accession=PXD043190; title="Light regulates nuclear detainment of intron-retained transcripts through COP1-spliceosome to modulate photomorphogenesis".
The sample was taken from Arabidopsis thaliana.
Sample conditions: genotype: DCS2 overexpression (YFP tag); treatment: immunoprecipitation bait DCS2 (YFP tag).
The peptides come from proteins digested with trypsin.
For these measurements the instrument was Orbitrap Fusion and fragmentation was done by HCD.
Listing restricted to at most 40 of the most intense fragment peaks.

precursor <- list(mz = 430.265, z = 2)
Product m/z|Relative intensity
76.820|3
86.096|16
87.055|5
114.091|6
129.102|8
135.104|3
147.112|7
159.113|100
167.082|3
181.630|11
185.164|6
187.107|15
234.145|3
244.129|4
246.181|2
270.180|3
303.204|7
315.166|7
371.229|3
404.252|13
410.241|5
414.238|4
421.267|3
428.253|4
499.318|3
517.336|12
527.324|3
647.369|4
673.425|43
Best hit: SVGVITGVK, very strong
Monoisotopic mass: 858.5175 Da; Cleavages seen: 7 of 8; Precursor neutral mass: 858.515 Da; Peptide ends: one end was not made by the enzyme
Fragment assignments: y1 (147.112), y2 (246.181), y3 (303.204), y4 (404.252), y5 (517.336), y7 (673.425), b2 (187.107), b3 (244.129), y1-H2O (129.102), y5-H2O (499.318), a2 (159.113), precursor-H2O^2+ (421.267), internal-GVI (270.180), internal-GVIT (371.229), immonium L/I (86.096)